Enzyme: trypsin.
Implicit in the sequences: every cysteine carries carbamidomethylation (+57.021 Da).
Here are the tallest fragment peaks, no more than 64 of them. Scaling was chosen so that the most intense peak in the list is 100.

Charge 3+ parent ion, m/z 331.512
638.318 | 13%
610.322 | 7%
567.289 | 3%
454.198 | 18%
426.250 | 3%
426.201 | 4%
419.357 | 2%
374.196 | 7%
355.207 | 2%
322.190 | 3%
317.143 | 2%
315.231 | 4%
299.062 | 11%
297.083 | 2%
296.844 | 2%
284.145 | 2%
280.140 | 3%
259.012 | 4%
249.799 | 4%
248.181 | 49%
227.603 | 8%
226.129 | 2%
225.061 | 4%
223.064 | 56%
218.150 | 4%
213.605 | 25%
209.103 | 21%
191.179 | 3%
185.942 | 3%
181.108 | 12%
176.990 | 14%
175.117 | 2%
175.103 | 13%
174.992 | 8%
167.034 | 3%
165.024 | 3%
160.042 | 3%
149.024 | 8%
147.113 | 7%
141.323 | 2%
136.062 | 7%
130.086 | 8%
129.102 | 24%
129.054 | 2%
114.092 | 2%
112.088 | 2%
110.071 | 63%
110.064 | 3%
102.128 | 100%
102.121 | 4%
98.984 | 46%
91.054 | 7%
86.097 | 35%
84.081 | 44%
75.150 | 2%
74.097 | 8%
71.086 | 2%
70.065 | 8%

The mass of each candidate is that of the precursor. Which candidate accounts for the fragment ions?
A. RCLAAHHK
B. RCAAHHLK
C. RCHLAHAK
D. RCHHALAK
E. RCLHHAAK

(C)
b and y ions with a match: 2 for A, 2 for B, 10 for C, 5 for D and 6 for E.

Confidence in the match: 99%
Matched peaks: 110.07 is imm. H | 84.08 is imm. K-NH3 | 86.10 is imm. L/I | 129.10 is y1-H2O | 454.20 is b3 | 638.32 is b5 | 227.60 is b3^2 | 130.09 is y1-NH3 | 610.32 is a5 | 147.11 is y1 | 218.15 is y2 | 426.20 is a3 | 322.19 is internal HLA | 280.14 is internal AHA | 426.25 is y4 | 567.29 is b4 | 317.14 is b2 | 112.09 is imm. R-NH3 | 284.15 is b4^2 | 355.21 is y3